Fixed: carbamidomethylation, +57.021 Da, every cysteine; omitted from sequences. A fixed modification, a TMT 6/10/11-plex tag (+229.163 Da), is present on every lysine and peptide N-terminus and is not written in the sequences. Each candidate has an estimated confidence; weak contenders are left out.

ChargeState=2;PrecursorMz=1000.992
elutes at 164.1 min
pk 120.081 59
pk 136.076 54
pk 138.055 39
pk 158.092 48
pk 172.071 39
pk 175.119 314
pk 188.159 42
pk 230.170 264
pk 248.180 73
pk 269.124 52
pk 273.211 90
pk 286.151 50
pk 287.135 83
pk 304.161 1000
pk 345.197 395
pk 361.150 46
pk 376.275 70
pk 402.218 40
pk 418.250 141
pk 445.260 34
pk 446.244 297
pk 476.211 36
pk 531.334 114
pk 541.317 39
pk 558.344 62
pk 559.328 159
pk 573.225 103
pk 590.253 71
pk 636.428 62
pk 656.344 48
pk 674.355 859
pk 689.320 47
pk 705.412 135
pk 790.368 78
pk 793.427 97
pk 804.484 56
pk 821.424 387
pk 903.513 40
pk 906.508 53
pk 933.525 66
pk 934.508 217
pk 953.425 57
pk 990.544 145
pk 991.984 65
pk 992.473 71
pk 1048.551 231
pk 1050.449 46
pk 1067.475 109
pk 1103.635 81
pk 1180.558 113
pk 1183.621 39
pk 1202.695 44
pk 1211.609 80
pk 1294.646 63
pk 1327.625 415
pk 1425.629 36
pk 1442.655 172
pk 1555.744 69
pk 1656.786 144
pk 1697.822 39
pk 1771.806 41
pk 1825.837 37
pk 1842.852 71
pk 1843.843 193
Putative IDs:
#1 DTIDFLNYTVNGDER | 0.99
Modifications: only the fixed ones
Share of listed intensity explained: 82%
Cleavages seen: 13 of 14
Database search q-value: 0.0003
Source protein: Epidermal growth factor receptor kinase substrate 8 (EPS8, Q12929)
Position in protein: 389-403
Measured neutral mass: 1999.969 Da
Order taken from the database: G12-D13
Peaks accounted for: y2 at 304.16; b4 at 674.36; y11 at 1327.63; b1 at 345.20; b5 at 821.42; y1 at 175.12; b2 at 446.24; intact tag at 230.17; b7 at 1048.55; b6 at 934.51; y12 at 1442.66; b3 at 559.33; y14 at 1656.79; a2 at 418.25; a3 at 531.33; y10 at 1180.56; y9 at 1067.48; y5-17 at 573.23; a5 at 793.43; y2-17 at 287.14; b8 at 1211.61; y7 at 790.37; precursor-17(2+) at 992.47; y5 at 590.25; y13 at 1555.74; precursor-18(2+) at 991.98; b9-18 at 1294.65; imm. F at 120.08; y8 at 953.43; imm. Y at 136.08; a6 at 906.51; y2-18 at 286.15; b4-18 at 656.34; y1-17 at 158.09; y6 at 689.32; y9-17 at 1050.45; b13 at 1697.82; int NG at 172.07; b3-18 at 541.32; a8 at 1183.62; y4 at 476.21; y12-17 at 1425.63
Likely co-fragmented peptide: SQLFVEGLVQGNVTSTESM[Oxidation]DFLK (3+, m/z 1001.87): y1 at 376.28; b2 at 445.26; b3 at 558.34; y3 at 636.43; b4 at 705.41; b5 at 804.48; b6 at 933.53; b7 at 990.54; b8 at 1103.64; b9 at 1202.70

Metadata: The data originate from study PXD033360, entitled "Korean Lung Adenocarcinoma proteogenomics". Material from Homo sapiens was analysed. Sample conditions: material: lung tissue; clinical group: never-smoker lung adenocarcinoma without EGFR or ALK alteration; extract: tryptic peptides, high-pH reversed-phase fraction, global proteome; fraction: 8. The peptides result from digestion with trypsin. Precursors were fragmented using HCD; instrument: Q Exactive.